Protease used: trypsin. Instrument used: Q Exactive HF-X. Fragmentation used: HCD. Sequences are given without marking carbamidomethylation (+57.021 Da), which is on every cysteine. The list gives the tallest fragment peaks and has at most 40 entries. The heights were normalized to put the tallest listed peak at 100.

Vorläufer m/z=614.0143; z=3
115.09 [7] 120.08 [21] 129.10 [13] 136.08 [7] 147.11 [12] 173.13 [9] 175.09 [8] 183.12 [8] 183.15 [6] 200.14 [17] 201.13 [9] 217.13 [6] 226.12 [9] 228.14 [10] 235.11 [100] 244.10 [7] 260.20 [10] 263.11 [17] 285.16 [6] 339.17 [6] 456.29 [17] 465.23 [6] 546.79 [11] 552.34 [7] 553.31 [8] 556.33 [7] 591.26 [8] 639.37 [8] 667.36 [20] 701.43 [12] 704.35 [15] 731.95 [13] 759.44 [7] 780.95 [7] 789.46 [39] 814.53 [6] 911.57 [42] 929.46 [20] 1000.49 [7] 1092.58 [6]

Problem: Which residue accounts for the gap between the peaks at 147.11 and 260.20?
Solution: Gap: 113.09 | Match: leucine or isoleucine (L/I) | Residue mass: 113.08

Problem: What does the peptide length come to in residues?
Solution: The peptide has 16 residues.

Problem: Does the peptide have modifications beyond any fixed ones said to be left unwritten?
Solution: The answer is no.

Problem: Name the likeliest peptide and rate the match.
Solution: {"DFDGRIPQPLENVVLK": 0.99}

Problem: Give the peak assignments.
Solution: a(2) (235.11), y(8) (911.57), y(14)^2 (789.46), imm(F) (120.08), b(8) (929.46), b(2) (263.11), y(8)^2 (456.29), b(6) (704.35), y(1)-18 (129.10), y(13)^2 (731.95), y(1) (147.11), y(6) (701.43), y(2) (260.20), int(PQ) (226.12), int(PLENV) (553.31), b(5) (591.26), int(EN) (244.10), y(14)-17^2 (780.95), b(8)^2 (465.23)

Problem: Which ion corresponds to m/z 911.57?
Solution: Peak at m/z 911.57, assigned y(8): the last 8 residues (PLENVVLK), charge 1+.